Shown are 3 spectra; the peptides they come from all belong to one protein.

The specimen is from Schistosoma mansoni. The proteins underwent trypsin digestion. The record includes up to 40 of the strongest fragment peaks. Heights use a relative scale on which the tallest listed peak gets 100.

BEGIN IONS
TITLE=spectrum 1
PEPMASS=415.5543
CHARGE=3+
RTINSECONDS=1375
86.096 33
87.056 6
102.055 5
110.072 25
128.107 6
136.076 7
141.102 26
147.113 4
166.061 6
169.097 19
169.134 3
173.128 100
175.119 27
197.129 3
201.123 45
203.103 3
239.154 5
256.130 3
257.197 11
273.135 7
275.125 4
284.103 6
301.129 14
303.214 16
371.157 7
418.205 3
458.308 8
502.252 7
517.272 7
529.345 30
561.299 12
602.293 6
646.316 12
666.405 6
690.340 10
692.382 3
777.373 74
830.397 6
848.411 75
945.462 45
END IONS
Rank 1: SIVPASEEEKR
Estimated confidence: firm, 99%
Peak identities:
- imm L/I, 86.096
- imm E, 102.055
- int PA-CO, 141.102
- int PA, 169.097
- int VP-CO, 169.134
- a2, 173.128
- y1, 175.119
- int VP, 197.129
- b2, 201.123
- int PAS, 256.130
- y2, 303.214
- y4, 561.299
- y5, 690.340
- y6, 777.373
- y7-H2O, 830.397
- y7, 848.411
- y8, 945.462
Further peaks fit a co-eluting peptide: HHNIVEVNER (3+, m/z 416.21): b2 275.125, y3 418.205, b4 502.252, y4 517.272, y5 646.316

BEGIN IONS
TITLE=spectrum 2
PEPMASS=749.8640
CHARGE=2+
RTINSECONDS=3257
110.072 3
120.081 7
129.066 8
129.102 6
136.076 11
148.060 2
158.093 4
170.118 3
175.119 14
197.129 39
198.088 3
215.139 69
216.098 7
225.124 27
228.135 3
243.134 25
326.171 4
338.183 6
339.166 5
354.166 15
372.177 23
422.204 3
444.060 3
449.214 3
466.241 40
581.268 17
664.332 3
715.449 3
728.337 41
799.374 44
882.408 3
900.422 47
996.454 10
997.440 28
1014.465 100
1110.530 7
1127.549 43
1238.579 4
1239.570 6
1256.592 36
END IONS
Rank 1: EIEINTAFDQYR
Estimated confidence: firm, 99%
Peak identities:
- imm F, 120.081
- imm Y, 136.076
- y1-NH3, 158.093
- y1, 175.119
- int NT-H2O, 198.088
- a2, 215.139
- int NT, 216.098
- b2-H2O, 225.124
- int IN, 228.135
- b2, 243.134
- y2, 338.183
- b3-H2O, 354.166
- b3, 372.177
- y3-NH3, 449.214
- y3, 466.241
- y4, 581.268
- y5, 728.337
- y6, 799.374
- y7-H2O, 882.408
- y7, 900.422
- y8-H2O, 996.454
- y8-NH3, 997.440
- y8, 1014.465
- y9-NH3, 1110.530
- y9, 1127.549
- y10-H2O, 1238.579
- y10-NH3, 1239.570
- y10, 1256.592

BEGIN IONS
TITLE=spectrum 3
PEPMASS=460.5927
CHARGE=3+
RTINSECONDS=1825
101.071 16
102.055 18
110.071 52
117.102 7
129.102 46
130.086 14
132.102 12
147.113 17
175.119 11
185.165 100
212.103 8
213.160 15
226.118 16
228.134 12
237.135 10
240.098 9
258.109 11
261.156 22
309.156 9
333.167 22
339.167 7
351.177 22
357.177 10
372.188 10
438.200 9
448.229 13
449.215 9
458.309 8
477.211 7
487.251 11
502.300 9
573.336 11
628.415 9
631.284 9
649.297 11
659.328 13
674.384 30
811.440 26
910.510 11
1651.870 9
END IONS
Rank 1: LVQEVHTALQNK
Estimated confidence: firm, 99%
Peak identities:
- imm Q, 101.071
- imm E, 102.055
- imm H, 110.071
- y1-H2O, 129.102
- y1-NH3, 130.086
- y1, 147.113
- a2, 185.165
- b2, 213.160
- int VQ, 228.134
- int VH, 237.135
- int QE-H2O, 240.098
- int QE, 258.109
- y2, 261.156
- int VQE-H2O, 339.167
- int VQE, 357.177
- y3-NH3, 372.188
- y4, 502.300
- y5, 573.336
- y6, 674.384
- y7, 811.440
- y8, 910.510

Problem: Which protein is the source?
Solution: F-actin-capping protein subunit beta (A0A5K4F8V1).

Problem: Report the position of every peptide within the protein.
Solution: EIEINTAFDQYR (131-142), SIVPASEEEKR (283-293), LVQEVHTALQNK (296-307).

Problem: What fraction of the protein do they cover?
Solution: They account for 35 of the protein's 310 residues (11%).